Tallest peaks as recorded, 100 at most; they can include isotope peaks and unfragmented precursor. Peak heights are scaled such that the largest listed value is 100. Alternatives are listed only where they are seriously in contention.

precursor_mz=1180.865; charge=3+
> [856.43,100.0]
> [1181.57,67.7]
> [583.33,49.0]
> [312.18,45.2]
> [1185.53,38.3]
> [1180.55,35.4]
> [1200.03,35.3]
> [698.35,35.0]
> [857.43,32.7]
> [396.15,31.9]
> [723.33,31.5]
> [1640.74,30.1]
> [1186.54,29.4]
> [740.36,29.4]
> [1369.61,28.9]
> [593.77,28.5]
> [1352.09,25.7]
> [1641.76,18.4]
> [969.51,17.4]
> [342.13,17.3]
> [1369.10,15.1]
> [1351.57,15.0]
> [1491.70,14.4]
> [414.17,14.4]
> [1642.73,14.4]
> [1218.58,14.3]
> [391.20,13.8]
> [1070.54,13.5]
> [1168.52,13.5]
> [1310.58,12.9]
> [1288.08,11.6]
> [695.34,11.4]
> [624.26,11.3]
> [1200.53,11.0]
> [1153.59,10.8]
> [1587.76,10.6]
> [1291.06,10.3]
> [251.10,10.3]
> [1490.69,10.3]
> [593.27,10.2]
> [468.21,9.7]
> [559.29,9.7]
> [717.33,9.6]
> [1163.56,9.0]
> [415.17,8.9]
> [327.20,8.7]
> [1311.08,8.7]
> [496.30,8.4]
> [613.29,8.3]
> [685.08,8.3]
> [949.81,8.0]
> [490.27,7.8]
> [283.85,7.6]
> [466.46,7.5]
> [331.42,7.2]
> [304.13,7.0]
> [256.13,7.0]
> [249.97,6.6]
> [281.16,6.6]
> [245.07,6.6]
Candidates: {"YSYLNVVGM[Oxidation]VGSIDNDFC[Carbamidomethyl]GTDM[Oxidation]TIGTDSALHR": "90%"}
Mods: oxidation on M9, carbamidomethylation on C18 and oxidation on M22
Bonds covered: 14 of 31
Source protein: ATP-dependent 6-phosphofructokinase, platelet type (Pfkp, Q9WUA3)
Organism: Mus musculus
Order not fixed by the main ion series: Y1-S2, L4-V6, G8-V10, G11-C18, T20-M22, G25-T26, A29-L30, H31-R32
Peak assignments: 251.10 (b2) | 312.18 (y2) | 327.20 (int(LNV)) | 391.20 (y7-H2O++) | 396.15 (b3-H2O) | 414.17 (b3) | 490.27 (int(YLNV)) | 496.30 (y4) | 583.33 (y5) | 624.26 (b5-NH3) | 698.35 (y6) | 717.33 (y13++) | 723.33 (b6-NH3) | 740.36 (b6) | 856.43 (y8) | 857.43 (y8 isotope) | 969.51 (y9) | 1070.54 (y10) | 1153.59 (y11-CH4SO) | 1200.03 (y22++) | 1200.53 (y22++ isotope) | 1351.57 (y25++) | 1490.69 (y14) | 1491.70 (y14 isotope)

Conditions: The sample is from Mus musculus. Sample details: material: whole brain; genotype: wild type (Grb2 fl/fl control). The proteins were cleaved with trypsin. MS/MS on Q Exactive Plus, fragmentation by HCD.